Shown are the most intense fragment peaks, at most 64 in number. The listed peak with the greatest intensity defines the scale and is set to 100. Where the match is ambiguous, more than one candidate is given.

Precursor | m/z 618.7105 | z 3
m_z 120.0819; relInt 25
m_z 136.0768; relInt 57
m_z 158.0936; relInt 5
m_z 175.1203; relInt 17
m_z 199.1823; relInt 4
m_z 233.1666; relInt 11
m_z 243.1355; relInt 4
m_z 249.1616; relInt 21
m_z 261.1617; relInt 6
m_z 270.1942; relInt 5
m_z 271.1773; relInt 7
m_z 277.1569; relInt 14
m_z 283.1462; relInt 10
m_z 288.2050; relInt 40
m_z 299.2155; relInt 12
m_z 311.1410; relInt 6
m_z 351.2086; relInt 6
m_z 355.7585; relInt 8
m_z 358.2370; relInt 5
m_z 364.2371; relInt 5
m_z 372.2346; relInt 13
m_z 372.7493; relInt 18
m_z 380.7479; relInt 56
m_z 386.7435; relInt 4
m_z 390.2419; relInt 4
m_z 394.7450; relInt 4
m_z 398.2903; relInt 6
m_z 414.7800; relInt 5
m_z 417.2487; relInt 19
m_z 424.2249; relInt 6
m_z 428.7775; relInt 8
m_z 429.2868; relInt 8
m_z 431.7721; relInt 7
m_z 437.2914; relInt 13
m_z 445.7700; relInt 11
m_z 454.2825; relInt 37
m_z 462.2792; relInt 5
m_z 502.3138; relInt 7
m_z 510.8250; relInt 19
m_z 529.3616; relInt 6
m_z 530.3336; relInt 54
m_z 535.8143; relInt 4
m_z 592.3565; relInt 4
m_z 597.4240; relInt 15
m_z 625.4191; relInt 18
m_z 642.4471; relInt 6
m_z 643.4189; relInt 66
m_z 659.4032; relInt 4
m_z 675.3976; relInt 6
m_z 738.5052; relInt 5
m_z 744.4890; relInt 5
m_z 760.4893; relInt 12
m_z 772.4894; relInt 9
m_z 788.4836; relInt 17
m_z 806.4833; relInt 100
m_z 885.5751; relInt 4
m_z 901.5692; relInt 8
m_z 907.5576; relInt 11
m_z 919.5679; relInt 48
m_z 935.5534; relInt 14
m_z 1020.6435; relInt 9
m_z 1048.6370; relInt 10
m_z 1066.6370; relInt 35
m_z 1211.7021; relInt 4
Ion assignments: imm F (120.0819); imm Y (136.0768); y1-17 (158.0936); y1 (175.1203); int FL-28 (233.1666); int IE (243.1355); int LY-28 (249.1616); int FL (261.1617); b2 (270.1942); y2-17 (271.1773); int LY (277.1569); int YF-28 (283.1462); y2 (288.2050); int YF (311.1410); int LYL (390.2419); b6^2 (394.7450); b3 (398.2903); y3 (417.2487); int LYF (424.2249); y4 (530.3336); a5 (597.4240); b5 (625.4191); y5 (643.4189); a6 (760.4893); b6 (788.4836); y6 (806.4833); a7 (907.5576); y7 (919.5679); b7 (935.5534); a8 (1020.6435); b8 (1048.6370); y8 (1066.6370); b9 (1211.7021)
Best candidate: RLKNLYFLYLIELR
Confidence in the match: 99%
Chemical formula: C90H144N22O20 | Calculated mass: 1853.0927 Da | Error: +9.1 ppm | Matched intensity: 68% | Neutral mass: 1853.110 Da

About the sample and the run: Sample species: Homo sapiens. Digestion enzyme: trypsin. Fragmentation type: HCD.